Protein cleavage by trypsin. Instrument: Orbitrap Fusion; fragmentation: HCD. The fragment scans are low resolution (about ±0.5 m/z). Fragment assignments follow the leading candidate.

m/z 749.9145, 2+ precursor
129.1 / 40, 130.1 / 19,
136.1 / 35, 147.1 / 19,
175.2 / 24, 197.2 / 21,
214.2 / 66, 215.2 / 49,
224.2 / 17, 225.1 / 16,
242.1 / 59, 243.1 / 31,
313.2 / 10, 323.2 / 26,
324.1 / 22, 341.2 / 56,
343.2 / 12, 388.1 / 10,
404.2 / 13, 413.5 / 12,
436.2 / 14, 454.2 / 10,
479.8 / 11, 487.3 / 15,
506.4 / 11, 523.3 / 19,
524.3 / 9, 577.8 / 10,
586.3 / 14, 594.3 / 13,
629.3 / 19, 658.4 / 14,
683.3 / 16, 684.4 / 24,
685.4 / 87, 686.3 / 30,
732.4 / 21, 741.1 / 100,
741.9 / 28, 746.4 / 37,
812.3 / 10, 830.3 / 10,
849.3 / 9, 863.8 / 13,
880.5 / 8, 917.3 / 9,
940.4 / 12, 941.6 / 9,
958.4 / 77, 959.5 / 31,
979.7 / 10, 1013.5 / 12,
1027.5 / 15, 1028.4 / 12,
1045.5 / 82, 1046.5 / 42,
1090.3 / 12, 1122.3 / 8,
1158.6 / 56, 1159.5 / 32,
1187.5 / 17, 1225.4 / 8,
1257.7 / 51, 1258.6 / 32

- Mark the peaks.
  129.1 y(1)-H2O+, 147.1 y(1)+, 214.2 a(2)+, 224.2 b(2)-H2O+, 242.1 b(2)+, 313.2 a(3)+, 323.2 b(3)-H2O+, 341.2 b(3)+, 404.2 y(4)+, 436.2 b(4)-H2O+, 454.2 b(4)+, 479.8 y(9)++, 523.3 b(5)-H2O+, 629.3 y(12)++, 658.4 y(6)-NH3+, 741.1 p-H2O++, 746.4 y(7)+, 958.4 y(9)+, 959.5 y(9)+ M+1, 1027.5 y(10)-H2O+, 1045.5 y(10)+, 1046.5 y(10)+ M+1, 1158.6 y(11)+, 1159.5 y(11)+ M+1, 1257.7 y(12)+, 1258.6 y(12)+ M+1

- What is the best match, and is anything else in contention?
  QLVLSPDARDGSLK (confident)